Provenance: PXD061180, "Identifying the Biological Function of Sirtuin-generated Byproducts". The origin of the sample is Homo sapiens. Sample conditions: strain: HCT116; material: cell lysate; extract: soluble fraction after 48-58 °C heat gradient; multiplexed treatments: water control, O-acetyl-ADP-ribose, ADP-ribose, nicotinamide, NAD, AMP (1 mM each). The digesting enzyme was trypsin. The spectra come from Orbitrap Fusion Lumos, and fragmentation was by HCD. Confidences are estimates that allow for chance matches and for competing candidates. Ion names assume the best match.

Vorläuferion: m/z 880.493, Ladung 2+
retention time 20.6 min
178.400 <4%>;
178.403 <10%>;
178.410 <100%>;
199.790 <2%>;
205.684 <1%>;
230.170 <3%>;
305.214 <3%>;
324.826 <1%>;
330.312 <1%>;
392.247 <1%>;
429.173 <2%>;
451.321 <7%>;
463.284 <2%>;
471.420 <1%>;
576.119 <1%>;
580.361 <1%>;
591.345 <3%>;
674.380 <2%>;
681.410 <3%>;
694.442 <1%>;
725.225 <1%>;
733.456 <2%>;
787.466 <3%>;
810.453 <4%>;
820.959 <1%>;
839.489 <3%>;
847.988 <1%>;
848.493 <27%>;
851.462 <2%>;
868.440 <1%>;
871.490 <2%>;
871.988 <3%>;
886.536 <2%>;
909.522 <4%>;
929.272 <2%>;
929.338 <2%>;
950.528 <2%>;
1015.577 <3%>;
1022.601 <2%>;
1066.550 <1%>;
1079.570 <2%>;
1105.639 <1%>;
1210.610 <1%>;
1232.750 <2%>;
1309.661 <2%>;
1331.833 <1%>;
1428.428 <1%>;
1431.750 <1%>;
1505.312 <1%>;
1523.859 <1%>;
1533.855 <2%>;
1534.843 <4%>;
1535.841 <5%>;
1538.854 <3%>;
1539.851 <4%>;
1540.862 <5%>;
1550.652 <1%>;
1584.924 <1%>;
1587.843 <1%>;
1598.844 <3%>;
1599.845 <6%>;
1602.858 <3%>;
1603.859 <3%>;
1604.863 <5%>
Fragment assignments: [(451.321, "y1"), (580.361, "y2"), (681.410, "y3"), (810.453, "y4"), (909.522, "y5"), (1022.601, "y6"), (392.247, "b1"), (463.284, "b2"), (591.345, "b3"), (851.462, "b5"), (950.528, "b6"), (1079.570, "b7"), (1309.661, "b9"), (1105.639, "y7-CH4SO"), (674.380, "b4-CH4SO"), (787.466, "b5-CH4SO"), (886.536, "b6-CH4SO"), (1015.577, "b7-CH4SO"), (848.493, "prec-CH4SO++"), (871.490, "prec-H2O++"), (871.988, "prec-NH3++"), (305.214, "cleaved tag")]
Peptide: [TMTpro]-SAQM[Oxidation]IVETEK[TMTpro]
Estimated confidence: probable, 90%
Other possibilities: -
Monoisotopic mass: 1758.9683 Da; Intensity explained: 29%; Backbone bonds with an ion: 9 of 9; Organism: Homo sapiens